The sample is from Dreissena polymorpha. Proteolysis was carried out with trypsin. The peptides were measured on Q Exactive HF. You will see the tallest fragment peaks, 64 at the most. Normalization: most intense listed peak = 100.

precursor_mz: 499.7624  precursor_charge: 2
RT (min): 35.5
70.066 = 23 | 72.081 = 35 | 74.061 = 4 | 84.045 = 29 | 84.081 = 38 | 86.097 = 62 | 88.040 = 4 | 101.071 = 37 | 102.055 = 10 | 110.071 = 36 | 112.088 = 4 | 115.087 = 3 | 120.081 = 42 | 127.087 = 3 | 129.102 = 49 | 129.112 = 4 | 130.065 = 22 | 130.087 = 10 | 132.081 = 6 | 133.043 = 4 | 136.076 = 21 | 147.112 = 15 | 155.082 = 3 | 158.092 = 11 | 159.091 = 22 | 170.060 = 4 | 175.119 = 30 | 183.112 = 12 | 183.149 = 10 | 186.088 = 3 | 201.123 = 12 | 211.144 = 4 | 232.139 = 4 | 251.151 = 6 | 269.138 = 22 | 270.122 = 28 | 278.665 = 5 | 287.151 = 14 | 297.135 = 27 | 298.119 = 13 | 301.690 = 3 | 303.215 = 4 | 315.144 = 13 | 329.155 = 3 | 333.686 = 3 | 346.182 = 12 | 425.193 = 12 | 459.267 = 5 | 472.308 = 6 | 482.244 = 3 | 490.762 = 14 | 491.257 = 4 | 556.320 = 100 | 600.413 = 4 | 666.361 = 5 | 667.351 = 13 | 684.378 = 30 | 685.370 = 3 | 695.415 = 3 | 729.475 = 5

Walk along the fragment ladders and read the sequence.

The precursor, m/z 499.7624 with charge state 2+, has neutral mass 997.510 Da.

y ladder, starting at 19.018 for water plus a proton, read from the C-terminus:
y1 175.119: +156.101 = R
y2 232.139: +57.020 = G
y3 346.182: +114.043 = N
y4 459.267: +113.085 = L/I
y5 556.320: +97.053 = P
y6 684.378: +128.058 = Q
Last y ion to whole peptide (MH+): 314.14 = perhaps Q + W (order unknown)

Together the steps give (314.14 Da)QPLNGR, with each open stretch written as its mass. Any L could be I.

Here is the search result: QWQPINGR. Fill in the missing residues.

Gap 314.14 -> QW (314.138)
Total: 997.509 Da calculated, 997.510 Da from the precursor.

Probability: 0.99
Identified fragments: immonium P = 70.07 | immonium Q-NH3 = 84.05 | immonium L/I = 86.10 | a1 = 101.07 | immonium R-NH3 = 112.09 | immonium R = 129.11 | y1-NH3 = 158.09 | immonium W = 159.09 | y1 = 175.12 | internal PI-CO = 183.15 | internal PI = 211.14 | y2 = 232.14 | y5 2+ = 278.67 | a2 = 287.15 | b2-H2O = 297.14 | b2-NH3 = 298.12 | b2 = 315.14 | y3-NH3 = 329.16 | y3 = 346.18 | b3-H2O = 425.19 | y4 = 459.27 | prec-H2O 2+ = 490.76 | y5 = 556.32 | y6-NH3 = 667.35 | y6 = 684.38